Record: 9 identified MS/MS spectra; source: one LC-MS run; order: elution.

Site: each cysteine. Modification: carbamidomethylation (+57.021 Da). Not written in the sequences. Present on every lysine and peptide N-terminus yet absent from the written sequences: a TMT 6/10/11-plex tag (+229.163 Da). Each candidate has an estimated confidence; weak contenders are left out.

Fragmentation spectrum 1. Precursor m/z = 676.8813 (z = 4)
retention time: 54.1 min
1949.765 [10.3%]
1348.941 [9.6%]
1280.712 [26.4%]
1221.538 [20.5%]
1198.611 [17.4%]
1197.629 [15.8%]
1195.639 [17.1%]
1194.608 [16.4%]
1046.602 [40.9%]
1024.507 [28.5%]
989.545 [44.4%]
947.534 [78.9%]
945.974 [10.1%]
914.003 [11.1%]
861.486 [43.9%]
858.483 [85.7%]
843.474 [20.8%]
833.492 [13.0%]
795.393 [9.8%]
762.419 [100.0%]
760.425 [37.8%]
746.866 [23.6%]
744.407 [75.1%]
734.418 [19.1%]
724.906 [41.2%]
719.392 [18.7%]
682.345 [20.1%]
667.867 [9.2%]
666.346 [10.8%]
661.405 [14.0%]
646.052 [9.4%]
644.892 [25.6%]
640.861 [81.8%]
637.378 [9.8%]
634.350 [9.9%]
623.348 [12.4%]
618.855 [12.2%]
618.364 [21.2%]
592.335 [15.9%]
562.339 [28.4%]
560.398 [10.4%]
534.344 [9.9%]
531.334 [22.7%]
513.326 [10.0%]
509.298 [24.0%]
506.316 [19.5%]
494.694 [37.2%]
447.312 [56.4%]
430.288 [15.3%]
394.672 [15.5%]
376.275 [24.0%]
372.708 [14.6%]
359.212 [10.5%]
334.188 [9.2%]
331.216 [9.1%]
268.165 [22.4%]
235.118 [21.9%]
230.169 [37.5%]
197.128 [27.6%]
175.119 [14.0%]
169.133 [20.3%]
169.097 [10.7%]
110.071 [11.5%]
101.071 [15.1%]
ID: TVTSGSVQPVAPAPHVGQTVDAK
Conf.: 99%
Monoisotopic mass: 2703.4961 Da
Error: -0.0 ppm
Organism: Felis catus
Ion assignments: 101.07 Q immonium | 110.07 H immonium | 169.10 AP internal | 169.13 PV-CO internal | 197.13 PV internal | 230.17 cleaved tag | 235.12 PH internal | 268.17 PVA internal | 331.22 b1 | 334.19 PHV internal | 376.28 y1 | 430.29 b2 | 447.31 y2 | 513.33 b3-H2O | 531.33 b3 | 562.34 y3 | 592.34 y9++ | 618.36 b4 | 640.86 y10++ | 661.41 y4 | 667.87 y11-NH3++ | 724.91 y12++ | 734.42 a6 | 744.41 b6-H2O | 760.43 y13++ | 762.42 b6 | 833.49 a7 | 843.47 b7-H2O | 858.48 y15++ | 861.49 b7 | 914.00 y16-NH3++ | 947.53 y7 | 989.55 b8 | 1046.60 y8 | 1280.71 y10

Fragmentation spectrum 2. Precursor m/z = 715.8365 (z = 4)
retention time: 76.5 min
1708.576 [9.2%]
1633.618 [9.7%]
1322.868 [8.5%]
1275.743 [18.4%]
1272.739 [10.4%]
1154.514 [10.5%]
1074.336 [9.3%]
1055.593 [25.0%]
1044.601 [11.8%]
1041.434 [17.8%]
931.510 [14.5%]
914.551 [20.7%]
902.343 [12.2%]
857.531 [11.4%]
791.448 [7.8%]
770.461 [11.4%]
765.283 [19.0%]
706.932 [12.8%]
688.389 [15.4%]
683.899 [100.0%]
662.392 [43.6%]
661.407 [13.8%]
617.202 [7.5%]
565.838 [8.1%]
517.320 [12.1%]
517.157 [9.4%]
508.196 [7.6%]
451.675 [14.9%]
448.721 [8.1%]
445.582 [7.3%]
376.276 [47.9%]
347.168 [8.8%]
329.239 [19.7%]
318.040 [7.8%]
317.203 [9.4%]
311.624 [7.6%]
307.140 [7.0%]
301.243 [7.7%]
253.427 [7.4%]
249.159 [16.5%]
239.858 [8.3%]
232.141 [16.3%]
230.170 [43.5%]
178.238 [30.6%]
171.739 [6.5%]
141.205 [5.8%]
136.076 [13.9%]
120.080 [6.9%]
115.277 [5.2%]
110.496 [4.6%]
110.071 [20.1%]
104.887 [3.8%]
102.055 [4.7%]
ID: VPFDAATLHTSTAM[+15.9949]AAQHGMDDDGR
Conf.: 90%
Monoisotopic mass: 2859.3119 Da
Error: +1.8 ppm
Ion assignments: 110.07 H immonium | 120.08 F immonium | 230.17 cleaved tag | 232.14 y2 | 301.24 a1 | 329.24 b1 | 347.17 y3 | 451.68 y8++ | 688.39 b4 | 765.28 y7 | 902.34 y8 | 931.51 b7 | 1044.60 b8

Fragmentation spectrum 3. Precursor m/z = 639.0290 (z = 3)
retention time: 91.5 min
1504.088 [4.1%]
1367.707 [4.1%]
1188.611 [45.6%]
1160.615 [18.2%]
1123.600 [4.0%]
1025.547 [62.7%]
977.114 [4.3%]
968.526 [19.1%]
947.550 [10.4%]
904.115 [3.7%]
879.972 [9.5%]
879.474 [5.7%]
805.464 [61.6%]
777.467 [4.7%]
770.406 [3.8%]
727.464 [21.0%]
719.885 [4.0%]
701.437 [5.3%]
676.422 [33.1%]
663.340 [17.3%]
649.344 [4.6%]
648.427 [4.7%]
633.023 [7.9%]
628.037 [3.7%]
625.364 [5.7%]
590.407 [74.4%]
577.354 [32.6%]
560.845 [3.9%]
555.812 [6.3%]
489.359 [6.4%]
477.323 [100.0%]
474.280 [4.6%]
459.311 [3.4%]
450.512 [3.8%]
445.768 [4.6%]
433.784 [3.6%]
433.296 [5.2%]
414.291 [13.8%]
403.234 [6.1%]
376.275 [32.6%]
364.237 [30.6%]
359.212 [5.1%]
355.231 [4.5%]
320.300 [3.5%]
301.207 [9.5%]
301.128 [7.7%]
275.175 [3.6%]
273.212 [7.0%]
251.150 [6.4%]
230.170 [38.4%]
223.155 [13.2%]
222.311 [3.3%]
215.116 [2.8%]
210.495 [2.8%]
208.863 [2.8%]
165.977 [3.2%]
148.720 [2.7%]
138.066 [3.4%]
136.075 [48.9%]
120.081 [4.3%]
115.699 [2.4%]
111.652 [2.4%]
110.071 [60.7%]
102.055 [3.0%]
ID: AIYVEYGYHITK
Conf.: 99%
Monoisotopic mass: 1914.0657 Da
Error: -0.3 ppm
Organism: Felis catus
Ion assignments: 102.06 E immonium | 110.07 H immonium | 136.08 Y immonium | 223.16 HI-CO internal | 230.17 cleaved tag | 251.15 HI internal | 273.21 a1 | 301.13 YH internal | 301.21 b1 | 355.23 y4-H2O++ | 364.24 y4++ | 376.28 y1 | 414.29 b2 | 445.77 y5++ | 459.31 y2-H2O | 474.28 y6++ | 477.32 y2 | 555.81 y7++ | 577.35 b3 | 590.41 y3 | 633.02 prec-H2O+++ | 648.43 a4 | 663.34 b9++ | 676.42 b4 | 719.89 b10++ | 727.46 y4 | 770.41 b11++ | 777.47 a5 | 805.46 b5 | 947.55 y6 | 968.53 b6 | 1025.55 b7 | 1160.62 a8 | 1188.61 b8

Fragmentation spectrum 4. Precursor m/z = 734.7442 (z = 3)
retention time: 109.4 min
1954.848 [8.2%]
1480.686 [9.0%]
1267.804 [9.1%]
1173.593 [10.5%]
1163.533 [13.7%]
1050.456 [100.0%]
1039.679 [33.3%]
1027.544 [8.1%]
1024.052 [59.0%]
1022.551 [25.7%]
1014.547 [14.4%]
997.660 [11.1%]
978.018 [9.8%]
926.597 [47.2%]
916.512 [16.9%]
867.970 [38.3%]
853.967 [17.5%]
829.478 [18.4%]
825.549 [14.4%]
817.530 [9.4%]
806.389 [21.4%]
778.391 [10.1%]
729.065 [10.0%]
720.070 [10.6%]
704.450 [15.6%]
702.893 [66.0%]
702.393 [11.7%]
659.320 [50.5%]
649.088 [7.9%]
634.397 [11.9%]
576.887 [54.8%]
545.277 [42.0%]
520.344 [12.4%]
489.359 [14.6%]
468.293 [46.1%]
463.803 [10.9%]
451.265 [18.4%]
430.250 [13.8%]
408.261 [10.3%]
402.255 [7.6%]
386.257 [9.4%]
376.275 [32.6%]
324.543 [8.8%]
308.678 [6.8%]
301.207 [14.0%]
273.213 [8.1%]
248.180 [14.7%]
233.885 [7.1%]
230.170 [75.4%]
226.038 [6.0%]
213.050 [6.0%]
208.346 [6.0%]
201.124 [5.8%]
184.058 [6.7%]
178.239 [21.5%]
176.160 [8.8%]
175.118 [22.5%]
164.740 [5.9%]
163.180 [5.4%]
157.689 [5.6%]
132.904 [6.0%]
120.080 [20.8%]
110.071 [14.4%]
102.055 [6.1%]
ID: AEDNFEDIITKPPVR
Conf.: 99%
Monoisotopic mass: 2201.2098 Da
Error: +0.5 ppm
Organism: Felis catus
Ion assignments: 102.06 E immonium | 120.08 F immonium | 175.12 y1 | 230.17 cleaved tag | 273.21 a1 | 301.21 b1 | 402.26 a2 | 430.25 b2 | 451.27 y4-NH3 | 463.80 y6++ | 468.29 y4 | 520.34 y7++ | 545.28 b3 | 576.89 y8++ | 634.40 y9++ | 659.32 b4 | 729.07 prec-NH3+++ | 778.39 a5 | 806.39 b5 | 825.55 y5 | 829.48 y12++ | 867.97 b11++ | 926.60 y6 | 1014.55 b14++ | 1039.68 y7 | 1050.46 b7 | 1163.53 b8 | 1267.80 y9

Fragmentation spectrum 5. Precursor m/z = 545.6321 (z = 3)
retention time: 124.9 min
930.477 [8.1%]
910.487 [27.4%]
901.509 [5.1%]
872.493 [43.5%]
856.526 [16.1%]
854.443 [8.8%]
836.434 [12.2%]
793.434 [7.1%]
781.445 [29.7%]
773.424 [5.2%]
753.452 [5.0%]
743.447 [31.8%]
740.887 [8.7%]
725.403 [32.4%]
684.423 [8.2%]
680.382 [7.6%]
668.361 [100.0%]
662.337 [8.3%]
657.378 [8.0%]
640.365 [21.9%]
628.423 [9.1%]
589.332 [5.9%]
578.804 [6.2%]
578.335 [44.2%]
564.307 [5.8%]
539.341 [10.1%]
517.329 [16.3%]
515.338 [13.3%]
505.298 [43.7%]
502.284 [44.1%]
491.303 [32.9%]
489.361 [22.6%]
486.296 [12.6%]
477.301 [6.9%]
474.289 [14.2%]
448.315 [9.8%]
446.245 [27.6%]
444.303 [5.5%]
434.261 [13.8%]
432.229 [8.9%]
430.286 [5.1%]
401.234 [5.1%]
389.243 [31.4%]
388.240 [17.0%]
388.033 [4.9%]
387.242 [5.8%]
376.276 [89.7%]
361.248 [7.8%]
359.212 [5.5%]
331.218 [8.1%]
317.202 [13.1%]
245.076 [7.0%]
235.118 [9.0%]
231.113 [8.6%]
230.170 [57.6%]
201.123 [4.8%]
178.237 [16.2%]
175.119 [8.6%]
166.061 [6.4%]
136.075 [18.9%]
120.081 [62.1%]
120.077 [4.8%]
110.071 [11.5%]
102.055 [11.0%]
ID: GFAYIEFSDK
Conf.: 99%
Monoisotopic mass: 1633.8758 Da
Error: -0.8 ppm
Organism: Felis catus
Ion assignments: 102.06 E immonium | 120.08 F immonium | 136.08 Y immonium | 230.17 cleaved tag | 376.28 y1 | 434.26 b2 | 477.30 a3 | 491.30 y2 | 505.30 b3 | 578.34 y3 | 640.37 a4 | 668.36 b4 | 725.40 y4 | 753.45 a5 | 781.45 b5 | 836.43 y5-H2O | 854.44 y5 | 910.49 b6

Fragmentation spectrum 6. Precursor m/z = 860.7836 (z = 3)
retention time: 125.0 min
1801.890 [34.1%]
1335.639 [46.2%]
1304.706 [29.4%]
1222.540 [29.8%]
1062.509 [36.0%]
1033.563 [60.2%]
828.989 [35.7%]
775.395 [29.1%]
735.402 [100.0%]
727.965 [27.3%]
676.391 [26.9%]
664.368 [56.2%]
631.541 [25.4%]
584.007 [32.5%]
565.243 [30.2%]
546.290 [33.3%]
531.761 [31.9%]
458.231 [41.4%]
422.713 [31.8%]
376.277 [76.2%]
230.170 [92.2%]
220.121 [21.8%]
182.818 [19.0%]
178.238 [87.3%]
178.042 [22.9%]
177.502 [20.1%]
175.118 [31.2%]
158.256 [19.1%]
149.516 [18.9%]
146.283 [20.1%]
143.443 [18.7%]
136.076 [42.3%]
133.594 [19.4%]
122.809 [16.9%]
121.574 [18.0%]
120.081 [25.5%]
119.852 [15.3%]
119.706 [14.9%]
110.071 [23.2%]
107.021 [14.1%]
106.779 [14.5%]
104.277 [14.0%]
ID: GMQTQSAECLVIGQIACQK
Conf.: 99%
Monoisotopic mass: 2579.3275 Da
Error: +0.6 ppm
Organism: Felis catus
Ion assignments: 230.17 cleaved tag | 376.28 y1 | 546.29 b3 | 664.37 y3 | 735.40 y4 | 775.40 b5 | 1033.56 y7 | 1062.51 b8 | 1222.54 b9 | 1335.64 b10

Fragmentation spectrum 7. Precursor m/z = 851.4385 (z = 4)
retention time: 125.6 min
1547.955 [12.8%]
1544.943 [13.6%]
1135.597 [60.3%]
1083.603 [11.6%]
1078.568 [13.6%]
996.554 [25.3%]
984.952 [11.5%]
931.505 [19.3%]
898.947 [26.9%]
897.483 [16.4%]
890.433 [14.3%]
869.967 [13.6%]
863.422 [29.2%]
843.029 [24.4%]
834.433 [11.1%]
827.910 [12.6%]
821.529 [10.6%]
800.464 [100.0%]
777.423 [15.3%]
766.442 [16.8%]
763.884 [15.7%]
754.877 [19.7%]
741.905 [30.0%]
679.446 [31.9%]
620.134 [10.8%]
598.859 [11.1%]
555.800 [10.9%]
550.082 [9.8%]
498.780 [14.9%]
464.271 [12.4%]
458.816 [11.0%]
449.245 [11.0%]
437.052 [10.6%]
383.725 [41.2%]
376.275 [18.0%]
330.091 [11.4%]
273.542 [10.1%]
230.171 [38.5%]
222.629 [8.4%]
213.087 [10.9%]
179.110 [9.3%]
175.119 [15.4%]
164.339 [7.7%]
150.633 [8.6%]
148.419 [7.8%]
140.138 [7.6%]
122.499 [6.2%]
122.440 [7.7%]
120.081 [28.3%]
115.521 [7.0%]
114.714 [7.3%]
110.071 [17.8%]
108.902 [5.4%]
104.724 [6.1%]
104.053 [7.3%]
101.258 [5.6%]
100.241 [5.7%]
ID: HQGTIMVNEEGTQAAAVTTVGFMPLSTQVR
Conf.: 90%
Monoisotopic mass: 3401.7275 Da
Error: -0.8 ppm
Organism: Felis catus
Ion assignments: 104.05 M immonium | 110.07 H immonium | 120.08 F immonium | 175.12 y1 | 230.17 cleaved tag | 383.73 b5++ | 449.25 b6++ | 498.78 b7++ | 555.80 b8++ | 754.88 b12-H2O++ | 763.88 b12++ | 766.44 b5 | 800.46 y7 | 827.91 b13++ | 863.42 b14++ | 890.43 b15-NH3++ | 897.48 b6 | 898.95 b15++ | 931.51 y8 | 996.55 b7 | 1078.57 y9 | 1135.60 y10

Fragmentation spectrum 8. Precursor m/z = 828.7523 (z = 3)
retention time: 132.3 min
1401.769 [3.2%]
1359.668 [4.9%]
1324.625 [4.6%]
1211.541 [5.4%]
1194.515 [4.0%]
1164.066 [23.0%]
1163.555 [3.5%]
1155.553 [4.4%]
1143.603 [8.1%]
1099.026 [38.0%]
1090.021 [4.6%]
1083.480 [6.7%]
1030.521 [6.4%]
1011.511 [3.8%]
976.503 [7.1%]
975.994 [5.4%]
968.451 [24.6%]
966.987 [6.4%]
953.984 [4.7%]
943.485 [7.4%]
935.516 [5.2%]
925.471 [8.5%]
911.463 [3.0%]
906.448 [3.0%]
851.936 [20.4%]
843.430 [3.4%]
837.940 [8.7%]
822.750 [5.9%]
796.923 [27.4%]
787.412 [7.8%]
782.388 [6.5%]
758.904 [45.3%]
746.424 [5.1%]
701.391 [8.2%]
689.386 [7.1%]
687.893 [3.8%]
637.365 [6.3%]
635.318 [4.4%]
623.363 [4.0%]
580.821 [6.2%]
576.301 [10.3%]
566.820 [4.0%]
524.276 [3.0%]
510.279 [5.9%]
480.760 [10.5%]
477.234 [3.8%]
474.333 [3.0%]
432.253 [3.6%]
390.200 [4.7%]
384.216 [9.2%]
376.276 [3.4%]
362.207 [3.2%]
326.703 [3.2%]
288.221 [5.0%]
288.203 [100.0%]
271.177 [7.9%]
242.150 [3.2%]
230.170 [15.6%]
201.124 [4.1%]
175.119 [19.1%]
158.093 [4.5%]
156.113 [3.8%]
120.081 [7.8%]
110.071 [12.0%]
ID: CSVIRDSLLQDGEFTMDLR
Conf.: 99%
Monoisotopic mass: 2483.2351 Da
Error: -0.0 ppm
Organism: Felis catus
Ion assignments: 120.08 F immonium | 158.09 y1-NH3 | 175.12 y1 | 201.12 SL internal | 230.17 cleaved tag | 242.15 LQ internal | 271.18 y2-NH3 | 288.20 y2 | 362.21 a1 | 390.20 b1 | 477.23 b2 | 480.76 b6++ | 524.28 b7++ | 576.30 b3 | 580.82 b8++ | 635.32 y5 | 637.37 b9++ | 689.39 b4 | 701.39 b10++ | 758.90 b11++ | 782.39 y6 | 787.41 b12++ | 822.75 prec-H2O+++ | 843.43 b13-NH3++ | 851.94 b13++ | 925.47 b14++ | 943.49 b6-NH3 | 966.99 b15-H2O++ | 968.45 y8 | 975.99 b15++ | 976.50 b15++ M+1 | 1030.52 b7-NH3 | 1083.48 y9 | 1090.02 b17-H2O++ | 1099.03 b17++ | 1143.60 b8-NH3 | 1194.52 y10-NH3 | 1211.54 y10 | 1324.63 y11 | 1401.77 b10

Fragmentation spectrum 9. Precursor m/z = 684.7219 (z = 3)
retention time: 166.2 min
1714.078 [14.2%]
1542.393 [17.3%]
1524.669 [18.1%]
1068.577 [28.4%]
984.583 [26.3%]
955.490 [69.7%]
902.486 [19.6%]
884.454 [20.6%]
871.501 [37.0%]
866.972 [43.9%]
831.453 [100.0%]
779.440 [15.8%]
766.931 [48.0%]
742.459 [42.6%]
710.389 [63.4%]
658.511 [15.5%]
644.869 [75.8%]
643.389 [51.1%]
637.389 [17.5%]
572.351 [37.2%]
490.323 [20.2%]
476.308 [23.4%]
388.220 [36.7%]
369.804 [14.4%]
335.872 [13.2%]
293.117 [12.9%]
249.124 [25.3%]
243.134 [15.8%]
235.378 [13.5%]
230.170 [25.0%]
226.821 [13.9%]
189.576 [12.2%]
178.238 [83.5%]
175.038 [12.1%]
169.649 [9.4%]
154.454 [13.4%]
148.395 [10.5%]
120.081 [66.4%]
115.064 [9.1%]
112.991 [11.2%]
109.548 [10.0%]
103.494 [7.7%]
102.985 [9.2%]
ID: IFFCSALLEVAGQVLR
Conf.: 99%
Monoisotopic mass: 2051.1441 Da
Error: -0.1 ppm
Organism: Felis catus
Ion assignments: 120.08 F immonium | 230.17 cleaved tag | 490.32 b2 | 572.35 y5 | 637.39 b3 | 643.39 y6 | 742.46 y7 | 871.50 y8 | 884.45 b5 | 955.49 b6 | 984.58 y9 | 1068.58 b7

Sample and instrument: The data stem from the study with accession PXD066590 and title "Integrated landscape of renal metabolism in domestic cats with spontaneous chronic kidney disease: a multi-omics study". The sample was sourced from Felis catus. Sample details: material: kidney medulla. The protease here was trypsin. Run on Orbitrap Fusion Lumos.